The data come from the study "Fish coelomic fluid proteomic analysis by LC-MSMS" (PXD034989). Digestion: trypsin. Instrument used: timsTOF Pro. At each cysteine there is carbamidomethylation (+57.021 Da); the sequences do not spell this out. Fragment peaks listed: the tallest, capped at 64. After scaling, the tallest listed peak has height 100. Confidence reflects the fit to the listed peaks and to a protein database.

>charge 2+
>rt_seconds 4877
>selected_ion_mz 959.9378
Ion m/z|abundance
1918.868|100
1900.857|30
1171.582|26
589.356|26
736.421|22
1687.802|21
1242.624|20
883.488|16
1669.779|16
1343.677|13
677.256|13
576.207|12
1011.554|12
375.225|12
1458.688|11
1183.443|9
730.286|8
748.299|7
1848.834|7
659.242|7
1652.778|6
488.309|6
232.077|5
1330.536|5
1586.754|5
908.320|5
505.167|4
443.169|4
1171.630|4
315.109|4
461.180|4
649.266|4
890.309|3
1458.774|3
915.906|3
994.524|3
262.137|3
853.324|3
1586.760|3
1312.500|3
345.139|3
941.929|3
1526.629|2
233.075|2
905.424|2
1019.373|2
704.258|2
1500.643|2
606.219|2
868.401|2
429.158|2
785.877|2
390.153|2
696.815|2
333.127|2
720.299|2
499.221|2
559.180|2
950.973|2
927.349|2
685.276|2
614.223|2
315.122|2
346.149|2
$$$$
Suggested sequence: ACTQDTACQFFTLLDK [99%]
Calculated monoisotopic mass: 1917.8601 Da
Precursor mass error: +0.5 ppm
Bond coverage: 13 of 15
Measured neutral mass: 1917.861 Da
Residues whose order the peaks leave open: A1-C2, D15-K16
Identified fragments: b2 232.077 | y2 262.137 | b3-H2O 315.109 | b3 333.127 | int. TQD 345.139 | y3 375.225 | b4-H2O 443.169 | b4 461.180 | y4 488.309 | b5-NH3 559.180 | b5 576.207 | y5 589.356 | a6 649.266 | b6-H2O 659.242 | b6 677.256 | a7 720.299 | b7-H2O 730.286 | y6 736.421 | b7 748.299 | y7 883.488 | b8-H2O 890.309 | b8 908.320 | y15-NH3^2 915.906 | y8-NH3 994.524 | y8 1011.554 | b9-NH3 1019.373 | y9 1171.582 | b10 1183.443 | y10 1242.624 | b11-H2O 1312.500 | b11 1330.536 | y11 1343.677 | y12 1458.688 | b13-H2O 1526.629 | y13 1586.754 | y14-H2O 1669.779 | y14 1687.802 | precursor 1918.868